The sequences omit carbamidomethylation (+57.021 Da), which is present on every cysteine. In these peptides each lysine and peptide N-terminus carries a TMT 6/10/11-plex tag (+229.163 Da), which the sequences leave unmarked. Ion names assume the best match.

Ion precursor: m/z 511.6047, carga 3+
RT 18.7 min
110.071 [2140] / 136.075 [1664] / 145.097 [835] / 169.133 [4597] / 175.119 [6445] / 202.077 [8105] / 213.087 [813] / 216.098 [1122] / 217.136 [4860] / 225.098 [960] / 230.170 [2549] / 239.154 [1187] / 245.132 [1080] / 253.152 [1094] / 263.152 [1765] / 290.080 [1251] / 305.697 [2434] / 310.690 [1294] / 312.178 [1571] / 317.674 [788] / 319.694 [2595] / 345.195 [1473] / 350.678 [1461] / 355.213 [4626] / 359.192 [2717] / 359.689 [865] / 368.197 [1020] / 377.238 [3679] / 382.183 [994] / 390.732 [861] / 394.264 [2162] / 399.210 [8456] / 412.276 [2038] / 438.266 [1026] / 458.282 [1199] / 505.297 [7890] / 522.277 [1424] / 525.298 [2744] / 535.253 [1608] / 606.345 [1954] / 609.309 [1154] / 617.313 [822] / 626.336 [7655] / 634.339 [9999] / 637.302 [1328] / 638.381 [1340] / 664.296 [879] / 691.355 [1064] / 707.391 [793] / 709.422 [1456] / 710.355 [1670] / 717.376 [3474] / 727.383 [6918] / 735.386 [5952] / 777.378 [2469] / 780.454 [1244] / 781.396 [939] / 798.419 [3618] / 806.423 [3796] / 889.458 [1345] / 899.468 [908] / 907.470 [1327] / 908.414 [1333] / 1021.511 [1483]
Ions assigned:
y1+ +R	175.119
y2+ +H	312.178
y3+ +S	399.210
y5+ +NI	626.336
y6+ +T	727.383
y7+ +A	798.419
y8+ +T	899.468
b1+ +F	377.238
b2+ +Q	505.297
b3+ +E	634.339
b4+ +T	735.386
b5+ +A	806.423
b6+ +T	907.470
b7+ +N	1021.511
y3-NH3+	382.183
y5-NH3+	609.309
y6-NH3+	710.355
y7-NH3+	781.396
b3-NH3+	617.313
b4-H2O+	717.376
b6-H2O+	889.458
a3+	606.345
a4+	707.391
internal-TN	216.098
internal-SH	225.098
H immonium	110.071
intact tag	230.170
Assignment: FQETATNISHR, probability 99%
Formula: C63[13C]4H106N19[15N]O21; Explained intensity: 56%; Backbone bonds with an ion: 10 of 10; Cleavage: one end was not made by the enzyme

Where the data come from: Organism(s): Chryseobacterium sp. P567. Recorded for this sample: strain: WX1; material: cells; time: 24 h; medium: doxycycline degradation medium. Enzyme used for proteolysis: trypsin. Mass spectrometer: Orbitrap Exploris 480. Fragmentation method: HCD.